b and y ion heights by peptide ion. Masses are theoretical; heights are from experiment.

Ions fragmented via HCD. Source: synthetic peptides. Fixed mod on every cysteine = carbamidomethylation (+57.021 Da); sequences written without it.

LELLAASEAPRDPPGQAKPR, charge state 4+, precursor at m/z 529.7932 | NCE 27
m/z = 175.119, I = 2.3, annotation = y1
m/z = 243.134, I = 100.0, annotation = b2
m/z = 272.172, I = 2.5, annotation = y2
m/z = 356.218, I = 39.8, annotation = b3
m/z = 377.222, I = 1.6, annotation = y7²⁺
m/z = 400.267, I = 1.6, annotation = y3
m/z = 425.748, I = 73.1, annotation = y8²⁺
m/z = 430.574, I = 3.3, annotation = y12³⁺
m/z = 469.302, I = 4.6, annotation = b4
m/z = 471.304, I = 3.6, annotation = y4
m/z = 473.588, I = 3.0, annotation = y13³⁺
m/z = 502.599, I = 23.1, annotation = y14³⁺
m/z = 526.278, I = 46.6, annotation = y15³⁺
m/z = 549.957, I = 99.5, annotation = y16³⁺
m/z = 587.652, I = 45.1, annotation = y17³⁺
m/z = 609.839, I = 24.4, annotation = y11²⁺
m/z = 625.346, I = 40.2, annotation = y18³⁺
m/z = 645.357, I = 18.2, annotation = y12²⁺
m/z = 656.384, I = 2.6, annotation = y6
m/z = 668.360, I = 4.6, annotation = y19³⁺
m/z = 709.879, I = 15.4, annotation = y13²⁺
m/z = 753.395, I = 44.3, annotation = y14²⁺
m/z = 788.913, I = 46.2, annotation = y15²⁺
m/z = 824.432, I = 80.5, annotation = y16²⁺
m/z = 850.489, I = 6.0, annotation = y8
m/z = 880.974, I = 11.3, annotation = y17²⁺

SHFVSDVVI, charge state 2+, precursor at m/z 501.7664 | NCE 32
m/z = 132.102, I = 93.7, annotation = y1
m/z = 225.098, I = 30.5, annotation = b2
m/z = 231.170, I = 18.0, annotation = y2
m/z = 372.167, I = 47.5, annotation = b3
m/z = 436.219, I = 12.2, annotation = b8²⁺
m/z = 471.235, I = 13.5, annotation = b4
m/z = 673.294, I = 100.0, annotation = b6
m/z = 772.362, I = 71.2, annotation = b7

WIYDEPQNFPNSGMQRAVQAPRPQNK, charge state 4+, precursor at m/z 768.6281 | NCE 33
m/z = 147.113, I = 2.1, annotation = y1
m/z = 261.156, I = 1.1, annotation = y2
m/z = 300.171, I = 22.4, annotation = b2
m/z = 405.733, I = 0.4, annotation = y7²⁺
m/z = 463.234, I = 2.4, annotation = b3
m/z = 469.762, I = 0.5, annotation = y8²⁺
m/z = 486.267, I = 2.7, annotation = y4
m/z = 578.261, I = 3.2, annotation = b4
m/z = 626.995, I = 14.7, annotation = y17³⁺
m/z = 632.865, I = 1.1, annotation = y11²⁺
m/z = 676.018, I = 3.7, annotation = y18³⁺
m/z = 696.895, I = 2.4, annotation = y12²⁺
m/z = 707.304, I = 4.9, annotation = b5
m/z = 714.032, I = 0.8, annotation = y19³⁺
m/z = 739.421, I = 3.9, annotation = y6
m/z = 756.719, I = 1.4, annotation = y20³⁺
m/z = 762.415, I = 1.7, annotation = y13²⁺
m/z = 789.070, I = 26.3, annotation = y21³⁺
m/z = 790.926, I = 6.1, annotation = y14²⁺
m/z = 810.458, I = 2.6, annotation = y7
m/z = 834.442, I = 9.2, annotation = y15²⁺
m/z = 891.463, I = 10.7, annotation = y16²⁺
m/z = 924.781, I = 0.7, annotation = y24³⁺
m/z = 938.517, I = 3.0, annotation = y8
m/z = 939.989, I = 100.0, annotation = y17²⁺
m/z = 1013.524, I = 17.2, annotation = y18²⁺
m/z = 1037.585, I = 0.8, annotation = y9
m/z = 1046.458, I = 1.2, annotation = b8
m/z = 1070.545, I = 24.8, annotation = y19²⁺
m/z = 1108.622, I = 0.7, annotation = y10
m/z = 1134.574, I = 4.6, annotation = y20²⁺
m/z = 1183.101, I = 9.6, annotation = y21²⁺
m/z = 1193.526, I = 0.7, annotation = b9
m/z = 1305.135, I = 0.7, annotation = y23²⁺

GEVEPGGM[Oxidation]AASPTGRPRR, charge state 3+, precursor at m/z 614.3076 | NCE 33
m/z = 175.119, I = 33.6, annotation = y1
m/z = 187.071, I = 33.5, annotation = b2
m/z = 286.140, I = 28.4, annotation = b3
m/z = 415.182, I = 6.7, annotation = b4
m/z = 463.768, I = 4.5, annotation = y8²⁺
m/z = 499.286, I = 8.3, annotation = y9²⁺
m/z = 534.805, I = 10.2, annotation = y10²⁺
m/z = 608.322, I = 5.8, annotation = y11²⁺
m/z = 636.833, I = 10.0, annotation = y12²⁺
m/z = 665.344, I = 16.0, annotation = y13²⁺
m/z = 713.870, I = 100.0, annotation = y14²⁺
m/z = 778.392, I = 17.8, annotation = y15²⁺
m/z = 827.926, I = 7.0, annotation = y16²⁺

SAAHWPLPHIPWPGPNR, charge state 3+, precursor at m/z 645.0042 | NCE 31
m/z = 159.076, I = 2.3, annotation = b2
m/z = 175.119, I = 2.8, annotation = y1
m/z = 230.114, I = 0.6, annotation = b3
m/z = 270.648, I = 1.3, annotation = y5²⁺
m/z = 325.656, I = 1.1, annotation = b6²⁺
m/z = 363.688, I = 1.0, annotation = y6²⁺
m/z = 367.172, I = 10.1, annotation = b4
m/z = 382.198, I = 2.3, annotation = b7²⁺
m/z = 386.215, I = 1.0, annotation = y3
m/z = 412.214, I = 6.7, annotation = y7²⁺
m/z = 430.724, I = 8.8, annotation = b8²⁺
m/z = 443.236, I = 2.0, annotation = y4
m/z = 468.756, I = 1.8, annotation = y8²⁺
m/z = 499.254, I = 44.1, annotation = b9²⁺
m/z = 537.286, I = 0.9, annotation = y9²⁺
m/z = 540.289, I = 39.8, annotation = y5
m/z = 553.252, I = 14.4, annotation = b5
m/z = 555.796, I = 6.8, annotation = b10²⁺
m/z = 585.812, I = 3.5, annotation = y10²⁺
m/z = 604.322, I = 0.7, annotation = b11²⁺
m/z = 650.305, I = 2.3, annotation = b6
m/z = 690.880, I = 3.0, annotation = y12²⁺
m/z = 697.362, I = 0.6, annotation = b12²⁺
m/z = 726.368, I = 4.8, annotation = y6
m/z = 763.389, I = 22.2, annotation = b7
m/z = 783.920, I = 3.5, annotation = y13²⁺
m/z = 823.421, I = 100.0, annotation = y7
m/z = 860.441, I = 7.4, annotation = b8
m/z = 887.968, I = 0.6, annotation = y15²⁺
m/z = 936.505, I = 5.9, annotation = y8
m/z = 997.500, I = 8.4, annotation = b9
m/z = 1073.564, I = 2.0, annotation = y9
m/z = 1110.584, I = 3.8, annotation = b10
m/z = 1170.617, I = 2.9, annotation = y10
m/z = 1380.754, I = 0.5, annotation = y12

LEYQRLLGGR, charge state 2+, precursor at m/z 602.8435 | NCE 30
m/z = 175.119, I = 19.6, annotation = y1
m/z = 243.134, I = 26.4, annotation = b2
m/z = 289.162, I = 12.4, annotation = y3
m/z = 400.248, I = 2.8, annotation = y7²⁺
m/z = 402.246, I = 9.0, annotation = y4
m/z = 406.197, I = 2.3, annotation = b3
m/z = 481.780, I = 100.0, annotation = y8²⁺
m/z = 515.330, I = 12.4, annotation = y5
m/z = 546.301, I = 2.9, annotation = y9²⁺
m/z = 690.357, I = 9.0, annotation = b5
m/z = 803.441, I = 3.8, annotation = b6
m/z = 916.525, I = 12.4, annotation = b7
m/z = 1030.568, I = 14.7, annotation = b9

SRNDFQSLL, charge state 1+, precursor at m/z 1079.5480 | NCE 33
m/z = 244.140, I = 5.5, annotation = b2
m/z = 358.183, I = 7.5, annotation = b3
m/z = 473.210, I = 100.0, annotation = b4
m/z = 620.279, I = 19.4, annotation = b5
m/z = 748.337, I = 15.1, annotation = b6
m/z = 835.369, I = 12.9, annotation = b7
m/z = 948.453, I = 12.2, annotation = b8

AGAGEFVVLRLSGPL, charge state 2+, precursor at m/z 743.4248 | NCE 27
m/z = 129.066, I = 5.6, annotation = b2
m/z = 132.102, I = 1.5, annotation = y1
m/z = 200.103, I = 8.1, annotation = b3
m/z = 229.155, I = 59.2, annotation = y2
m/z = 257.124, I = 10.5, annotation = b4
m/z = 286.176, I = 45.1, annotation = y3
m/z = 373.208, I = 13.8, annotation = y4
m/z = 386.167, I = 28.8, annotation = b5
m/z = 486.292, I = 9.7, annotation = y5
m/z = 500.782, I = 3.7, annotation = b10²⁺
m/z = 533.235, I = 25.9, annotation = b6
m/z = 550.845, I = 1.3, annotation = y10²⁺
m/z = 557.324, I = 0.9, annotation = b11²⁺
m/z = 600.840, I = 2.0, annotation = b12²⁺
m/z = 629.351, I = 1.8, annotation = b13²⁺
m/z = 632.304, I = 25.7, annotation = b7
m/z = 642.393, I = 43.9, annotation = y6
m/z = 643.877, I = 1.3, annotation = y12²⁺
m/z = 677.878, I = 3.5, annotation = b14²⁺
m/z = 679.396, I = 0.8, annotation = y13²⁺
m/z = 707.906, I = 0.7, annotation = y14²⁺
m/z = 731.372, I = 14.6, annotation = b8
m/z = 755.477, I = 61.6, annotation = y7
m/z = 844.456, I = 5.8, annotation = b9
m/z = 854.546, I = 100.0, annotation = y8
m/z = 953.614, I = 72.2, annotation = y9
m/z = 1000.557, I = 15.6, annotation = b10
m/z = 1100.683, I = 71.0, annotation = y10
m/z = 1113.641, I = 18.7, annotation = b11
m/z = 1200.674, I = 32.8, annotation = b12
m/z = 1229.725, I = 10.2, annotation = y11
m/z = 1257.695, I = 25.0, annotation = b13
m/z = 1286.747, I = 9.5, annotation = y12
m/z = 1357.784, I = 1.0, annotation = y13

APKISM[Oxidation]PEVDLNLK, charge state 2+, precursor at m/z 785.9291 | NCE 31
m/z = 147.113, I = 25.7, annotation = y1
m/z = 169.097, I = 27.8, annotation = b2
m/z = 260.197, I = 23.3, annotation = y2
m/z = 297.192, I = 58.3, annotation = b3
m/z = 374.240, I = 24.4, annotation = y3
m/z = 410.276, I = 83.3, annotation = b4
m/z = 487.324, I = 40.9, annotation = y4
m/z = 497.308, I = 18.1, annotation = b5
m/z = 542.771, I = 4.6, annotation = b10²⁺
m/z = 599.313, I = 4.5, annotation = b11²⁺
m/z = 602.351, I = 21.1, annotation = y5
m/z = 644.344, I = 41.6, annotation = b6
m/z = 656.334, I = 9.8, annotation = b12²⁺
m/z = 701.419, I = 10.3, annotation = y6
m/z = 701.884, I = 52.1, annotation = y12²⁺
m/z = 712.876, I = 4.5, annotation = b13²⁺
m/z = 741.396, I = 3.4, annotation = b7
m/z = 750.411, I = 50.6, annotation = y13²⁺
m/z = 830.462, I = 3.8, annotation = y7
m/z = 927.515, I = 100.0, annotation = y8
m/z = 969.507, I = 4.5, annotation = b9
m/z = 1074.550, I = 16.6, annotation = y9
m/z = 1084.534, I = 18.3, annotation = b10
m/z = 1161.582, I = 73.3, annotation = y10
m/z = 1197.618, I = 8.3, annotation = b11
m/z = 1274.666, I = 32.4, annotation = y11
m/z = 1311.661, I = 12.4, annotation = b12
m/z = 1402.761, I = 8.4, annotation = y12
m/z = 1424.745, I = 3.7, annotation = b13

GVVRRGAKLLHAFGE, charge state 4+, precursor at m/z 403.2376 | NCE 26
m/z = 148.060, I = 21.5, annotation = y1
m/z = 157.097, I = 0.5, annotation = b2
m/z = 205.082, I = 9.7, annotation = y2
m/z = 256.166, I = 0.1, annotation = b3
m/z = 284.688, I = 0.9, annotation = b5²⁺
m/z = 313.207, I = 0.5, annotation = b9³⁺
m/z = 348.717, I = 0.5, annotation = b7²⁺
m/z = 350.901, I = 0.2, annotation = b10³⁺
m/z = 352.150, I = 0.3, annotation = y3
m/z = 396.588, I = 38.7, annotation = b11³⁺
m/z = 412.267, I = 0.1, annotation = b4
m/z = 412.764, I = 3.1, annotation = b8²⁺
m/z = 420.267, I = 85.2, annotation = b12³⁺
m/z = 469.289, I = 50.5, annotation = b13³⁺
m/z = 488.297, I = 100.0, annotation = b14³⁺
m/z = 525.848, I = 1.0, annotation = b10²⁺
m/z = 594.378, I = 3.9, annotation = b11²⁺
m/z = 629.896, I = 4.8, annotation = b12²⁺
m/z = 696.426, I = 1.1, annotation = b7

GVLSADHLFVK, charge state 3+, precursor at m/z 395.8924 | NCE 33
m/z = 147.113, I = 100.0, annotation = y1
m/z = 157.097, I = 43.0, annotation = b2
m/z = 246.181, I = 19.1, annotation = y2
m/z = 379.713, I = 14.9, annotation = y6²⁺
m/z = 393.250, I = 25.4, annotation = y3
m/z = 458.748, I = 69.4, annotation = y8²⁺
m/z = 643.393, I = 25.0, annotation = y5
m/z = 758.420, I = 42.0, annotation = y6
m/z = 829.457, I = 26.1, annotation = y7
m/z = 916.489, I = 42.1, annotation = y8

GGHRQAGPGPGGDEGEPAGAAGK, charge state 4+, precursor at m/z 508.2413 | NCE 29
m/z = 147.113, I = 2.8, annotation = y1
m/z = 204.134, I = 5.8, annotation = y2
m/z = 252.109, I = 3.2, annotation = b3
m/z = 275.171, I = 8.9, annotation = y3
m/z = 286.164, I = 90.8, annotation = y7²⁺
m/z = 324.830, I = 1.1, annotation = b11³⁺
m/z = 332.667, I = 1.5, annotation = b7²⁺
m/z = 343.837, I = 0.6, annotation = b12³⁺
m/z = 346.208, I = 3.6, annotation = y4
m/z = 381.194, I = 1.5, annotation = b8²⁺
m/z = 382.180, I = 2.0, annotation = b13³⁺
m/z = 403.230, I = 24.2, annotation = y5
m/z = 408.210, I = 3.9, annotation = b4
m/z = 409.704, I = 14.2, annotation = b9²⁺
m/z = 458.231, I = 3.5, annotation = b10²⁺
m/z = 474.267, I = 24.7, annotation = y6
m/z = 486.742, I = 12.8, annotation = b11²⁺
m/z = 515.252, I = 15.0, annotation = b12²⁺
m/z = 536.269, I = 4.8, annotation = b5
m/z = 571.320, I = 100.0, annotation = y7
m/z = 572.766, I = 73.6, annotation = b13²⁺
m/z = 607.306, I = 14.3, annotation = b6
m/z = 635.289, I = 0.5, annotation = y15²⁺
m/z = 637.287, I = 31.0, annotation = b14²⁺
m/z = 639.305, I = 1.1, annotation = y21³⁺
m/z = 664.327, I = 15.4, annotation = b7
m/z = 665.798, I = 62.9, annotation = b15²⁺
m/z = 700.362, I = 1.5, annotation = y8
m/z = 730.319, I = 36.4, annotation = b16²⁺
m/z = 757.384, I = 5.6, annotation = y9
m/z = 761.380, I = 2.5, annotation = b8
m/z = 818.402, I = 12.7, annotation = b9
m/z = 972.476, I = 1.4, annotation = b11
m/z = 1029.497, I = 1.4, annotation = b12
m/z = 1144.524, I = 0.6, annotation = b13